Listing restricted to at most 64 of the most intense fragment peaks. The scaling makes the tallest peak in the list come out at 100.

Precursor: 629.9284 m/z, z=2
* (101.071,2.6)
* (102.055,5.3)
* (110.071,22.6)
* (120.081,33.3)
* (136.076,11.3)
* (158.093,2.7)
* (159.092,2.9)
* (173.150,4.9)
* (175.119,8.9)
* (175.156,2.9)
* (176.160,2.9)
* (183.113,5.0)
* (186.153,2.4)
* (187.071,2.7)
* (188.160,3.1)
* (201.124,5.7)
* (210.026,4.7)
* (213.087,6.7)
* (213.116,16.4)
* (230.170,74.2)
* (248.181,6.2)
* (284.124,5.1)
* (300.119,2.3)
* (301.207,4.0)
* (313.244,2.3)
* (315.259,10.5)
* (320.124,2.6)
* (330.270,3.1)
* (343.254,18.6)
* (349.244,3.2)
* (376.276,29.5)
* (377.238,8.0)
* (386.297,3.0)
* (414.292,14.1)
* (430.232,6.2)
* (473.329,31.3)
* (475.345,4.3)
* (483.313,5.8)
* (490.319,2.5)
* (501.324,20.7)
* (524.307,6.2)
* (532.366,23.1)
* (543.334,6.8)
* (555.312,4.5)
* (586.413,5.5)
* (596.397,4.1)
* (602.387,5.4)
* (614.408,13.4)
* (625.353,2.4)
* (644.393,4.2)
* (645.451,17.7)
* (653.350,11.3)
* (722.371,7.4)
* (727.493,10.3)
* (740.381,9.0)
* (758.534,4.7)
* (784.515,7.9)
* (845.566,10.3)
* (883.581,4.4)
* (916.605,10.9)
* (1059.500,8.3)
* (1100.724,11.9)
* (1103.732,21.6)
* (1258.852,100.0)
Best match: [+229.1629]-LASIIGVK[+229.1629]
Conf.: confident, 99%
Elemental formula: C53[13C]8H109N11[15N]2O14 | Bonds covered: 7 of 7 | Protein: E3 ubiquitin-protein ligase MYCBP2 (MYCBP2, O75592) | Residues: 4074-4081 | Measured neutral mass: 1257.842 Da | Residues the ladder does not order: none
Peak labels:
| m/z | ion |
|---|---|
| 230.17 | cleaved tag |
| 315.26 | a1 |
| 343.25 | b1 |
| 376.28 | y1 |
| 386.30 | a2 |
| 414.29 | b2 |
| 473.33 | a3 |
| 475.35 | y2 |
| 483.31 | b3-H2O |
| 501.32 | b3 |
| 532.37 | y3 |
| 586.41 | a4 |
| 596.40 | b4-H2O |
| 614.41 | b4 |
| 645.45 | y4 |
| 727.49 | b5 |
| 758.53 | y5 |
| 784.52 | b6 |
| 845.57 | y6 |
| 883.58 | b7 |
| 916.61 | y7 |
| 1258.85 | precursor |

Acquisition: Material from Homo sapiens was analysed. Recorded for this sample: material: esophageal biopsy; multiplexed: Barrett's esophagus, paired adjacent normal and non-Barrett's control biopsies. The enzyme used for digestion was trypsin. Data acquired on Q Exactive HF-X. Fragment m/z values are singly charged equivalents where a charge could be assigned, and as recorded otherwise.